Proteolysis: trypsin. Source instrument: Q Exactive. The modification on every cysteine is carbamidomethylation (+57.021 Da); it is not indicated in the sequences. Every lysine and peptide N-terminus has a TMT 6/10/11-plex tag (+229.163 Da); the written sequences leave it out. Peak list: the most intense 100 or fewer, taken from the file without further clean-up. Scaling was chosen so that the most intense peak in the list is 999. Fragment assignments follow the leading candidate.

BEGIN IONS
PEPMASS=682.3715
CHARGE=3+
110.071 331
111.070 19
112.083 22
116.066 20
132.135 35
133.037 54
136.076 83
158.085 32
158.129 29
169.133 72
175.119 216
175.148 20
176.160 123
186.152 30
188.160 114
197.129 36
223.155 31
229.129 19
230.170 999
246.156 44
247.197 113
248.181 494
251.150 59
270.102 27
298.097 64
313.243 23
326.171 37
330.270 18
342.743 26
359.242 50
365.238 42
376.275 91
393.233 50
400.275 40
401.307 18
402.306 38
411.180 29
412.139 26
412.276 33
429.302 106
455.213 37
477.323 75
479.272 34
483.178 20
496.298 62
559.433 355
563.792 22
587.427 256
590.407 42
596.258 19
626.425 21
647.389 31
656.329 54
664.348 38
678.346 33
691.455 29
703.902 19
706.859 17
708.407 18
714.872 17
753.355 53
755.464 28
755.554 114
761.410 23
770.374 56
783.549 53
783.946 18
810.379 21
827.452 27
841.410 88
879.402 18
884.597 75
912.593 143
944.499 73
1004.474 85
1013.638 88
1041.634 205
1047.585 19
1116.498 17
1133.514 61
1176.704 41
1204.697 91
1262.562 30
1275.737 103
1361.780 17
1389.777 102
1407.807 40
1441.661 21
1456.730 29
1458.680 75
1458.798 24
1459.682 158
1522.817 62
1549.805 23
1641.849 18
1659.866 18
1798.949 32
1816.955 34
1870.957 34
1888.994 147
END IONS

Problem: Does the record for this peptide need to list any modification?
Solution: None.

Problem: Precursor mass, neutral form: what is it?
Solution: Evaluating 3 × (m/z − 1.00728) gives 2044.093 Da.

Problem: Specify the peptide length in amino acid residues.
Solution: Its length is 13 residues.

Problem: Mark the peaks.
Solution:
- y1+, 175.119
- y2+, 246.156
- y3+, 359.242
- y4+, 496.298
- y5+, 656.329
- y6+, 770.374
- y7+, 841.410
- y8+, 1004.474
- y9+, 1133.514
- y10+, 1262.562
- y12+, 1458.680
- b1+, 587.427
- b2++, 342.743
- b3+, 783.549
- b4+, 912.593
- b5+, 1041.634
- b6+, 1204.697
- b7+, 1275.737
- b8+, 1389.777
- b9+, 1549.805
- y2-NH3+, 229.129
- y4-NH3+, 479.272
- y9-NH3+, 1116.498
- y12-NH3+, 1441.661
- a1+, 559.433
- a3+, 755.554
- a4+, 884.597
- a5+, 1013.638
- a6+, 1176.704
- a8+, 1361.780
- internal PVE, 326.171
- internal CHL, 411.180
- internal NCH, 412.139
- internal PVEE, 455.213
- internal ANCH, 483.178
- imm. H, 110.071
- imm. Y, 136.076
- whole tag, 230.170

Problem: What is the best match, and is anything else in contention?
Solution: KPVEEYANCHLAR - 0.99